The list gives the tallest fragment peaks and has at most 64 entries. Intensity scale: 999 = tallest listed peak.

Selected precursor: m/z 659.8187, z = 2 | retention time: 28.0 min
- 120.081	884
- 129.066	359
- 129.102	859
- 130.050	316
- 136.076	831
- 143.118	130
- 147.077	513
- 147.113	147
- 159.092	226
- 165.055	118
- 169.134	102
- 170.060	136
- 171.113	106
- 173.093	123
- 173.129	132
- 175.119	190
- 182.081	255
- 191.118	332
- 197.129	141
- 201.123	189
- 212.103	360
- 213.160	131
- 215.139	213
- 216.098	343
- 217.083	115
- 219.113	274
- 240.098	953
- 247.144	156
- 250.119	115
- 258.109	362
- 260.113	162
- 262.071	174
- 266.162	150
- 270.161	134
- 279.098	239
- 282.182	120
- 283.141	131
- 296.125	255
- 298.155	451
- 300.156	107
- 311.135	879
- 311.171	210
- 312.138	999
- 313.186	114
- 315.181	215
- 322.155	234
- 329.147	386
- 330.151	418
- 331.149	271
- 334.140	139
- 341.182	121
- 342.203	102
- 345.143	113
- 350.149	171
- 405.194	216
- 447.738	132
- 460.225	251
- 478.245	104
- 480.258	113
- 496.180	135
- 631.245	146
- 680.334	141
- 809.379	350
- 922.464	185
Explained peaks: immonium Y 136.076, b7 809.379, y1 182.081, y2 296.125, y2-NH3 279.098, b7++ 405.194, b8 922.464, b2 266.162, b6 680.334, b4 480.258
Putative peptide: HKDVAEEITNY
Est. probability: 90%
Bonds covered: 7 of 10 | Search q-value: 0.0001 | Measured neutral mass: 1317.623 Da | Peptide ends: one end was not made by the enzyme | Stretches of unproven order: H1-K2, D3-V4, A5-E6

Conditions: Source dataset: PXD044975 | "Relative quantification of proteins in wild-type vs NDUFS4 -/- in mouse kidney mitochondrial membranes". The sample under study is from Mus musculus. Sample details: material: kidney mitochondrial membranes; genotype: Ndufs4 knockout (-/-); health: Leigh syndrome model; time: age 4-5 weeks. For digestion, trypsin was used. MS/MS on Q Exactive HF, fragmentation by HCD.